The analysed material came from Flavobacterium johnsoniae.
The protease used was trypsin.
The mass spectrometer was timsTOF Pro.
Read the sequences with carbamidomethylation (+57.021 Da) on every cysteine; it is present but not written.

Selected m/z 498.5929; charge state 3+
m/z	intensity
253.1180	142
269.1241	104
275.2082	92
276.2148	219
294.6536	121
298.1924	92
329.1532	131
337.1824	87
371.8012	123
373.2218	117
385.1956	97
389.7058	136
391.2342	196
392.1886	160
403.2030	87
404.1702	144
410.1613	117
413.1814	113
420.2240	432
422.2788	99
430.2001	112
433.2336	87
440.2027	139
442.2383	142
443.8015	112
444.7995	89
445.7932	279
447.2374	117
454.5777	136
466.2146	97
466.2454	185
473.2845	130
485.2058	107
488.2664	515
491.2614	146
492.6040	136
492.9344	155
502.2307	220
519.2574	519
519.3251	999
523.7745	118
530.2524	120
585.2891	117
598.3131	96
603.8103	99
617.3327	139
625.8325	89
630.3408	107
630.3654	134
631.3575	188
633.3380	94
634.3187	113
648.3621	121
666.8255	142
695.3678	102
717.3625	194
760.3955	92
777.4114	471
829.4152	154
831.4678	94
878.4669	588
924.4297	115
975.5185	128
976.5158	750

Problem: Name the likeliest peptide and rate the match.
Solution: DKGFAPTEEPFKK - confident

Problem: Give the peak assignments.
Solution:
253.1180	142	unknown
269.1241	104	unknown
275.2082	92	y2
276.2148	219	unknown
294.6536	121	unknown
298.1924	92	unknown
329.1532	131	unknown
337.1824	87	unknown
371.8012	123	unknown
373.2218	117	int. PFK
385.1956	97	unknown
389.7058	136	unknown
391.2342	196	unknown
392.1886	160	unknown
403.2030	87	unknown
404.1702	144	unknown
410.1613	117	unknown
413.1814	113	unknown
420.2240	432	unknown
422.2788	99	y3
430.2001	112	b4-18
433.2336	87	unknown
440.2027	139	unknown
442.2383	142	unknown
443.8015	112	unknown
444.7995	89	unknown
445.7932	279	unknown
447.2374	117	unknown
454.5777	136	unknown
466.2146	97	unknown
466.2454	185	unknown
473.2845	130	unknown
485.2058	107	unknown
488.2664	515	y8^2+
491.2614	146	a5
492.6040	136	unknown
492.9344	155	unknown
502.2307	220	b5-17
519.2574	519	b5
519.3251	999	y4
523.7745	118	y9^2+
530.2524	120	unknown
585.2891	117	unknown
598.3131	96	unknown
603.8103	99	unknown
617.3327	139	unknown
625.8325	89	y11^2+
630.3408	107	unknown
630.3654	134	y5-18
631.3575	188	y5-17
633.3380	94	unknown
634.3187	113	unknown
648.3621	121	y5
666.8255	142	unknown
695.3678	102	unknown
717.3625	194	b7
760.3955	92	y6-17
777.4114	471	y6
829.4152	154	unknown
831.4678	94	unknown
878.4669	588	y7
924.4297	115	unknown
975.5185	128	y8
976.5158	750	unknown

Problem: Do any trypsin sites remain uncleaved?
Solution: 2 missed, following K2 and K12.

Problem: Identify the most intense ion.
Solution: Ion: y4. m/z: 519.3251. Corresponds to the last 4 residues (PFKK), charge 1+.

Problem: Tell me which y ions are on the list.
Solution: y2, y3, y4, y5, y6, y7, y8, y9 and y11.